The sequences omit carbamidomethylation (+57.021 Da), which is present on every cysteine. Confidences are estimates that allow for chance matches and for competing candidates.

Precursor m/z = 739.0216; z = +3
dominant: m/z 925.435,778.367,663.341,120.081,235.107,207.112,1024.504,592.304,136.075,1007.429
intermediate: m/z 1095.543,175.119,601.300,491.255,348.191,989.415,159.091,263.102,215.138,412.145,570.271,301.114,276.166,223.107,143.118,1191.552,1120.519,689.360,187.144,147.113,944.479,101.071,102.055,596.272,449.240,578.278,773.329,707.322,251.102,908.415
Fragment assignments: y1 +R = 175.119 | y2 +T = 276.166 | y4 +NT = 491.255 | y5 +T = 592.304 | y6 +A = 663.341 | y7 +D = 778.367 | y8 +F = 925.435 | y9 +V = 1024.504 | y10 +A = 1095.543 | b2 +AY = 235.107 | b3 +L = 348.191 | b4 +T = 449.240 | b5 +E = 578.278 | b6 +E = 707.322 | b9 +N(+0.98)GQ = 1007.429 | b10 +I = 1120.519 | b11 +A = 1191.552 | y8-NH3 = 908.415 | b9-H2O = 989.415 | a2 = 207.112 | LT-CO internal = 187.144 | LT internal = 215.138 | FD internal = 263.102 | N(+0.98)GQ internal = 301.114 | immonium Q = 101.071 | immonium E = 102.055 | immonium F = 120.081 | immonium Y = 136.075
Peptide matches:
1. AYLTEEN(+0.98)GQIAVFDATNTTR, fairly confident
2. AYLTEENGQ(+0.98)IAVFDATNTTR, doubtful
Too few site-determining ions to place the modification firmly.
Molecular formula: C95H147N25O36; Mass error: -0.5 ppm; Share of listed intensity explained: 85%; Cleavages seen: 15 of 19; Measured neutral mass: 2214.043 Da; Order not fixed by the main ion series: A1-Y2, N7-Q9, N17-T18

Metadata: Sample organism: Homo sapiens. Recorded for this sample: material: colorectal tissue, microdissected cells (FFPE); clinical group: adenoma. Enzymatic digestion was performed using trypsin. Frag. method: HCD.